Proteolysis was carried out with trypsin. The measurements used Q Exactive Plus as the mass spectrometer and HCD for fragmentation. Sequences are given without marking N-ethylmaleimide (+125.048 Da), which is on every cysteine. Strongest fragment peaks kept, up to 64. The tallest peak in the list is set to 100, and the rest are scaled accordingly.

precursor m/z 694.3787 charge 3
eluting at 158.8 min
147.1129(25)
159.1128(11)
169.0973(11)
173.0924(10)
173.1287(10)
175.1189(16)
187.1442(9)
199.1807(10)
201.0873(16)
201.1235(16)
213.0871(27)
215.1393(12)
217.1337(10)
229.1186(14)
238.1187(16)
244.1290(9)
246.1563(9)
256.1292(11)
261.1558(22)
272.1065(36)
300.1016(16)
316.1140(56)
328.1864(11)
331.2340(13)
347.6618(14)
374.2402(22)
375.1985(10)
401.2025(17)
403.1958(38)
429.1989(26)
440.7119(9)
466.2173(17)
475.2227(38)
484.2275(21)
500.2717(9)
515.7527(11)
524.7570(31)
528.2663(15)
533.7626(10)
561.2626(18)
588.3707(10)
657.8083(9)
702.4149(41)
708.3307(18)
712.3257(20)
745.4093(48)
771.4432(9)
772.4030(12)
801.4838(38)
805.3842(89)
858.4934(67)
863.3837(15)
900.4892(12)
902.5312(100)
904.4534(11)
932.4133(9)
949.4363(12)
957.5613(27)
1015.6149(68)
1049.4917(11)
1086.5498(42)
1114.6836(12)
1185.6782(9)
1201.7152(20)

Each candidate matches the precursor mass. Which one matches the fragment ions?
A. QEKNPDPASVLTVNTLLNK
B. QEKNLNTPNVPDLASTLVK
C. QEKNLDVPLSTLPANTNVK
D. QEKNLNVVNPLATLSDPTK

Answer: A
Matching b and y ions: 14 for A, 1 for B, 1 for C and 1 for D.

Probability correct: 0.99
Assignments:
* 147.1129 = y1
* 238.1187 = int PAS-H2O
* 244.1290 = y2-NH3
* 256.1292 = int PAS
* 261.1558 = y2
* 347.6618 = b6-H2O²⁺
* 374.2402 = y3
* 440.7119 = b8²⁺
* 475.2227 = b9-H2O²⁺
* 484.2275 = b9²⁺
* 524.7570 = b10-H2O²⁺
* 533.7626 = b10²⁺
* 588.3707 = y5
* 702.4149 = y6
* 712.3257 = b6
* 801.4838 = y7
* 863.3837 = b8-NH3
* 902.5312 = y8
* 949.4363 = b9-H2O
* 1015.6149 = y9
* 1049.4917 = b10-NH3
* 1114.6836 = y10
* 1201.7152 = y11
Likely co-fragmented peptide: ACGEECVIAIK, 2+, precursor 693.32. Ions: b2 300.1016, y3 331.2340, y6 771.4432, y7 900.4892, y9 1086.5498